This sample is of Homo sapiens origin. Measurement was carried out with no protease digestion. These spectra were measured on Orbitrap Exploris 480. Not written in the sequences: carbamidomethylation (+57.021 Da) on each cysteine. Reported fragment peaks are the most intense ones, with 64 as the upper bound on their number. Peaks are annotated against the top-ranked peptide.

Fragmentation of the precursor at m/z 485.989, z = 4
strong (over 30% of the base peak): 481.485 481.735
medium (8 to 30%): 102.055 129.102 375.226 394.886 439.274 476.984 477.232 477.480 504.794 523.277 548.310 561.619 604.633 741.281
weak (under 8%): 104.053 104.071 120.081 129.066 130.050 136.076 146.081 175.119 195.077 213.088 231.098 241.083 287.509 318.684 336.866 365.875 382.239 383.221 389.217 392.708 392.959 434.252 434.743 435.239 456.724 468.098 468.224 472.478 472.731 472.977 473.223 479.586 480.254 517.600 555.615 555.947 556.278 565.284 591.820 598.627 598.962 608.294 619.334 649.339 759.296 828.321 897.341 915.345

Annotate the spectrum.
{"175.12": "y(1)", "318.68": "y(5)++", "375.23": "y(6)++", "439.27": "y(7)++", "504.79": "y(8)++", "336.87": "y(8)+++", "548.31": "y(9)++", "365.88": "y(9)+++", "591.82": "y(10)++", "394.89": "y(10)+++", "649.34": "y(11)++", "523.28": "y(13)+++", "392.71": "y(13)++++", "561.62": "y(14)+++", "604.63": "y(15)+++", "759.30": "b(6)", "619.33": "y(5)-NH3", "241.08": "b(2)-H2O", "741.28": "b(6)-H2O", "828.32": "b(7)-H2O", "915.35": "b(8)-H2O", "102.06": "a(1)", "231.10": "a(2)", "481.49": "precursor-H2O++++", "481.74": "precursor-NH3++++", "104.05": "immonium M", "120.08": "immonium F", "392.96": "y(13)++++ isotope"}

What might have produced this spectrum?
EEDNRDSSMKLSFRAR
P(correct): 99%
Competing matches: -